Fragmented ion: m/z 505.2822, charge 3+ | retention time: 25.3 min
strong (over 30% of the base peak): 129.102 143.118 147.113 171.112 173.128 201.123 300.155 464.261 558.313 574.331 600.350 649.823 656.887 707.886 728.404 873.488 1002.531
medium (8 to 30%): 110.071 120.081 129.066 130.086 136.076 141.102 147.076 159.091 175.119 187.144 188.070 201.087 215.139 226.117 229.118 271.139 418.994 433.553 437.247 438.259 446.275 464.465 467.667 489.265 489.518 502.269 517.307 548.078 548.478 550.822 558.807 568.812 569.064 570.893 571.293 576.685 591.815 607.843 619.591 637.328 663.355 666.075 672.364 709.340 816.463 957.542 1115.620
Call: VAEVLEGK[+114.0429]GAGK[+114.0429]K 30%
Annotated peaks: 147.113 y1, 446.275 y3, 517.307 y4, 574.331 y5, 816.463 y6, 873.488 y7, 437.247 y7^2, 1002.531 y8, 1115.620 y9, 558.313 y9^2, 607.843 y10^2, 672.364 y11^2, 707.886 y12^2, 171.112 b2, 300.155 b3, 129.102 y1-18, 130.086 y1-17, 663.355 y11-18^2, 143.118 a2

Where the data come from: Source species: Mus musculus. The study profiles protein ubiquitination in mouse macrophages polarized by different stimuli. Macrophages treated with PBS (control), LPS (pro-inflammatory) or IL-4 (alternative stimulation) were subjected to ubiquitin-remnant (K-ε-GG) peptide enrichment and label-free LC-MS/MS, one run per condition. Experimental condition: material: macrophages; treatment: lipopolysaccharide; extract: K-ε-GG ubiquitin remnant peptide enrichment. Proteins were cut into peptides with trypsin. Instrument = Q Exactive; fragmentation = HCD.